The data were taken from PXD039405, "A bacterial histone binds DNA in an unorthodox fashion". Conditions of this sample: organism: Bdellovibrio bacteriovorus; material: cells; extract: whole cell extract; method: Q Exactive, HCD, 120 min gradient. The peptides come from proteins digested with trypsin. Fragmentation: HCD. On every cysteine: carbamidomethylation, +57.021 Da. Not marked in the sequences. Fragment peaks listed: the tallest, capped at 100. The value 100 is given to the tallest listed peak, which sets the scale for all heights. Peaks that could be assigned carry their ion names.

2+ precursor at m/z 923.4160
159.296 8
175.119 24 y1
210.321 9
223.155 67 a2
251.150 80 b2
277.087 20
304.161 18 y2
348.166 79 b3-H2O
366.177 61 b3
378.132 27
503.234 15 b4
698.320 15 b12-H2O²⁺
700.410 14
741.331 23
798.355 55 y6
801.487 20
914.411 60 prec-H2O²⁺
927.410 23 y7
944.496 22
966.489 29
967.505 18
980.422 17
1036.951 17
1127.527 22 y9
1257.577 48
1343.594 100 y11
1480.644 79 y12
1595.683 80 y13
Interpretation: HLDHSESLETYTEER - 0.99
Mods: none
Elemental formula: C77H116N22O31
Calculated mass: 1844.8177 Da
Precursor mass error: -0.1 ppm
Protein match: Ribosome-associated protein Y (PSrp-1, Q6MPK4)
Position in protein: 9-23
Protein's organism: Bdellovibrio bacteriovorus
Measured neutral mass: 1844.817 Da
Order not shown by the fragments: H1-L2, S5-E6, S7-L8, T10-E13